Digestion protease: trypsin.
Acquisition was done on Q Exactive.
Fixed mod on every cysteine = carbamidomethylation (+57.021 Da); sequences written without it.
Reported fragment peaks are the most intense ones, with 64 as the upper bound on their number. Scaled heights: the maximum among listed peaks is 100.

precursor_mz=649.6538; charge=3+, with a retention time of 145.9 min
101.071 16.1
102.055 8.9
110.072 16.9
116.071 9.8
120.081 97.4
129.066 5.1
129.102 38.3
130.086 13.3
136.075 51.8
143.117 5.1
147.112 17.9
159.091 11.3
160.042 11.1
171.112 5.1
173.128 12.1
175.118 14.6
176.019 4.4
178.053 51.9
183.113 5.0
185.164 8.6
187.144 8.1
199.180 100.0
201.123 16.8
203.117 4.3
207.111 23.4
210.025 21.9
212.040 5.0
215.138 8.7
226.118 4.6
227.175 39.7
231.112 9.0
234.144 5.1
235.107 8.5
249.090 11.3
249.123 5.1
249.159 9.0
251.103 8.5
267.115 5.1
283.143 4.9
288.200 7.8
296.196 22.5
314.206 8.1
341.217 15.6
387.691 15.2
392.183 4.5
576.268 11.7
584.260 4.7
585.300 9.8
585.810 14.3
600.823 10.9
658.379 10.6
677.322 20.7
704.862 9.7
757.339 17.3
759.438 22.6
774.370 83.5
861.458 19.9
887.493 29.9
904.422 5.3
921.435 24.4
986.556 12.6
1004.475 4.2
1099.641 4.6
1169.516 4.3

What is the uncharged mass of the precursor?
The calculation (m/z − 1.00728) × 3 returns 1945.940 Da.

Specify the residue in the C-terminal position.
It is lysine (K).

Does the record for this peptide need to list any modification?
Yes, modified as follows: oxidation on M9.

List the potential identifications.
1. LIYSTSLTM(+15.99)FPTNNNSK [98%]

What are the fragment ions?
147.112: y1 +K, 234.144: y2 +S, 576.268: y5 +NNN, 677.322: y6 +T, 774.370: y7 +P, 387.691: y7++, 921.435: y8 +F, 1169.516: y10 +TM(+15.99), 227.175: b2 +LI, 129.102: y1-H2O, 130.086: y1-NH3, 757.339: y7-NH3, 904.422: y8-NH3, 1004.475: y9-CH4SO, 861.458: b8-H2O, 199.180: a2, 173.128: int(SL-CO), 183.113: int(SL-H2O), 187.144: int(LT-CO), 201.123: int(SL), 215.138: int(LT), 249.090: int(TM(+15.99)), 251.103: int(YS), 120.081: imm(F), 136.075: imm(Y)

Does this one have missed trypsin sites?
The peptide contains none.

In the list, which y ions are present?
y1, y2, y5, y6, y7, y8 and y10.